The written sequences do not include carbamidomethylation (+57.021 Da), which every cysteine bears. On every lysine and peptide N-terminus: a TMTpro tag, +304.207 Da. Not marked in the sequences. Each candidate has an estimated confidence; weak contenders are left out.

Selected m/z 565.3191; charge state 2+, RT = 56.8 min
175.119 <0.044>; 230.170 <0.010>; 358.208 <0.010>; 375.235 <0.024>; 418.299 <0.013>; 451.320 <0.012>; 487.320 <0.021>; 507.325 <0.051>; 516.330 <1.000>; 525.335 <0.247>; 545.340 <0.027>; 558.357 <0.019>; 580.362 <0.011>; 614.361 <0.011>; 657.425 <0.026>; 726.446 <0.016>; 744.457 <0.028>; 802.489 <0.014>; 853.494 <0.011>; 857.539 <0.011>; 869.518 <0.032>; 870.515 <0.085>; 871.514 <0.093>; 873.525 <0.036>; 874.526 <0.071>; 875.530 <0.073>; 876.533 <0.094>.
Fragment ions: 175.119 is y1 +R, 375.235 is y3 +SL, 545.340 is y5 +AV, 418.299 is b1 +L, 358.208 is y3-NH3, 614.361 is y6-H3PO4, 487.320 is b2-H3PO4, 558.357 is b3-H3PO4, 657.425 is b4-H3PO4, 744.457 is b5-H3PO4, 857.539 is b6-H3PO4, 516.330 is p-H3PO4++
Peptide candidates:
1) LS[Phospho]AVSLR (confidence 0.99)
Molecular formula: C40[13C]7H86N11[15N]2O16P; Error: +0.7 ppm; Explained intensity: 59%; Bond coverage: 4 of 6; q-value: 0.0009; Stretches of unproven order: A3-V4, S5-L6

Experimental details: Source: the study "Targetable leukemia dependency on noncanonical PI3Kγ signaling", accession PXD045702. Biological source: Homo sapiens. Sample conditions: extract: phosphopeptide enrichment (Fe-NTA). The protein sample was treated with trypsin for digestion. MS instrument: Orbitrap Fusion Lumos | fragmentation: HCD.